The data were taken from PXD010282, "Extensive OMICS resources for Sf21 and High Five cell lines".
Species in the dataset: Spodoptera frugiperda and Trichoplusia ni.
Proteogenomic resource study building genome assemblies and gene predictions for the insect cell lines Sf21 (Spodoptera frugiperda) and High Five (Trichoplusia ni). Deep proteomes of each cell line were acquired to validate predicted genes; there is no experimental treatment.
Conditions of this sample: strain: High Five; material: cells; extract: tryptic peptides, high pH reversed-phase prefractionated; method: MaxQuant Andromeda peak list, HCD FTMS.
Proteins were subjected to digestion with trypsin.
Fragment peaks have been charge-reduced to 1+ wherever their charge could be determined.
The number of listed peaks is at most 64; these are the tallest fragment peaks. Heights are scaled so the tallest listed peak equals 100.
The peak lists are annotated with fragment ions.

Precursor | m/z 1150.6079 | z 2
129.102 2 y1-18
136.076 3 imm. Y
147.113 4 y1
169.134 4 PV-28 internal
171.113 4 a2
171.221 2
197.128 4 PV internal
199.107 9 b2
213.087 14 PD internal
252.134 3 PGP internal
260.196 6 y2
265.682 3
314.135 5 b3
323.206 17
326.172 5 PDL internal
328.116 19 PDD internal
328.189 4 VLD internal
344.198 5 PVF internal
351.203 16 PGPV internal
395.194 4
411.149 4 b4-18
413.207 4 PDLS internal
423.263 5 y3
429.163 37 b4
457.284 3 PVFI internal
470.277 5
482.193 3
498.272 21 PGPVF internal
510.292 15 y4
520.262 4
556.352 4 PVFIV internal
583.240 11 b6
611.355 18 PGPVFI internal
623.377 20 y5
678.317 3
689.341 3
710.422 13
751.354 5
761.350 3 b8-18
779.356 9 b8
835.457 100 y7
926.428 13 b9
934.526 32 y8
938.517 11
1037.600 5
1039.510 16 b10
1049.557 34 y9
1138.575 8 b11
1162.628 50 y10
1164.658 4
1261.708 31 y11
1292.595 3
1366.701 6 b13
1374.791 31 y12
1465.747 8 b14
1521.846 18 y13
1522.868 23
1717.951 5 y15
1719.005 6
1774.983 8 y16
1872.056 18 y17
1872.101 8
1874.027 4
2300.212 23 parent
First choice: TPDDPGPVFIVLDVPDLSYLK - confident
Mods: none
Molecular formula: C108H166N22O33
Calculated mass: 2299.1988 Da
Share of listed intensity explained: 84%
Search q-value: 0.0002
Organism: Trichoplusia ni